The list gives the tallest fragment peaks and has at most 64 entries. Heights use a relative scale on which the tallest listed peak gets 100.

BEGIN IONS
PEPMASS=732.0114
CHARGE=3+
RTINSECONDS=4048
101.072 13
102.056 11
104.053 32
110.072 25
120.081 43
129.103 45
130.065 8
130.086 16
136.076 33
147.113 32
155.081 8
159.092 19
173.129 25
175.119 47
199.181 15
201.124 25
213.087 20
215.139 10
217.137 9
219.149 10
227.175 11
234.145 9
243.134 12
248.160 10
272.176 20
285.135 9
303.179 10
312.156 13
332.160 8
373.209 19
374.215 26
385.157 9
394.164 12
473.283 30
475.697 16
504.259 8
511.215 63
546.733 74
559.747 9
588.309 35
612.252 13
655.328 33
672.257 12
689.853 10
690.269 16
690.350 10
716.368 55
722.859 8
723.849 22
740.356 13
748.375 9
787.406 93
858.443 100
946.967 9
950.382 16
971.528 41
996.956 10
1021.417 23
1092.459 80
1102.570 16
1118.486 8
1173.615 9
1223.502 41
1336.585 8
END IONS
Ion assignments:
y1 +R 175.119
y2 +Q 303.179
y3 +A 374.215
y4 +V 473.283
y5 +D 588.309
y6 +Q 716.368
y7 +A 787.406
y8 +A 858.443
y9 +L 971.528
y10 +M 1102.570
y11 +A 1173.615
b6 690.269
b7 2+ +P 394.164
b8 +Y 950.382
b8 2+ 475.697
b9 +A 1021.417
b9 2+ 511.215
b10 +A 1092.459
b10 2+ 546.733
b11 +M 1223.502
b11 2+ 612.252
b12 +L 1336.585
b6-H2O 672.257
b7-H2O 2+ 385.157
internal PYA 332.160
imm Q 101.072
imm E 102.056
imm M 104.053
imm Y 136.076
Proposed peptide: DRDESSPYAAMLAAQDVAQR
Confidence: 0.99
Modified residues: none
Elemental formula: C90H144N28O34S
Precursor error: +0.1 ppm
Neutral mass: 2193.012 Da
Order taken from the database: D1-S6

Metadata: Species of origin: Homo sapiens. Experimental condition: material: bladder tissue; method: LC-MS/MS, Q Exactive HF. Tandem mass spectra were obtained by HCD.